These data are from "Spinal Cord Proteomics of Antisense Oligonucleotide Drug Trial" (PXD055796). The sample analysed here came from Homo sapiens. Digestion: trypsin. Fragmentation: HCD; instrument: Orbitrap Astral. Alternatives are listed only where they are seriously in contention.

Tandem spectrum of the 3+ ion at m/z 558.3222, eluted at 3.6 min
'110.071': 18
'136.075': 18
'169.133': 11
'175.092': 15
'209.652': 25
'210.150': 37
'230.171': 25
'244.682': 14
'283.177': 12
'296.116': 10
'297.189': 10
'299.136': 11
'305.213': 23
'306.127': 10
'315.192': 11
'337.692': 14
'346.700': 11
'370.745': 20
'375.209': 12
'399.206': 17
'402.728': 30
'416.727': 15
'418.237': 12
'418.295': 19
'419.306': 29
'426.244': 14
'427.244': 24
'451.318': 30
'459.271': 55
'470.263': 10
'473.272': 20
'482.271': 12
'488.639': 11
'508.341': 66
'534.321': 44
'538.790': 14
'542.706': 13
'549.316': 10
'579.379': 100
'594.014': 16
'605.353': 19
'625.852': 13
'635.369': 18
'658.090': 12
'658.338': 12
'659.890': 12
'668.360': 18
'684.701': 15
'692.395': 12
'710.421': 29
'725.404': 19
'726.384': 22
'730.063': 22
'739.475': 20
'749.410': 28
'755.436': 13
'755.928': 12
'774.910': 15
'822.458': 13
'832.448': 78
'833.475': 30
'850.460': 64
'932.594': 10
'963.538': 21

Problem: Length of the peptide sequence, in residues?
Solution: 11 residues long.

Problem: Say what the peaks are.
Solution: y(1) +K[TMTpro] 451.318 | y(2) +G 508.341 | y(3) +A 579.379 | y(4) +M 710.421 | b(2) +[TMTpro]-TQ 534.321 | b(3) +T 635.369 | b(4) +G 692.395 | b(5) +G 749.410 | b(6) +T 850.460 | b(7) +I 963.538 | b(6)-H2O 832.448 | whole tag 305.213

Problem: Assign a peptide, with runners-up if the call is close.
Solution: [TMTpro]-TQTGGTIMAGK[TMTpro] (secure)

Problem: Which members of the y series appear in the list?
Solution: y1, y2, y3 and y4.

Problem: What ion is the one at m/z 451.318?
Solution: The signal at m/z 451.318 is annotated y(1): the last residue (K), charge 1+.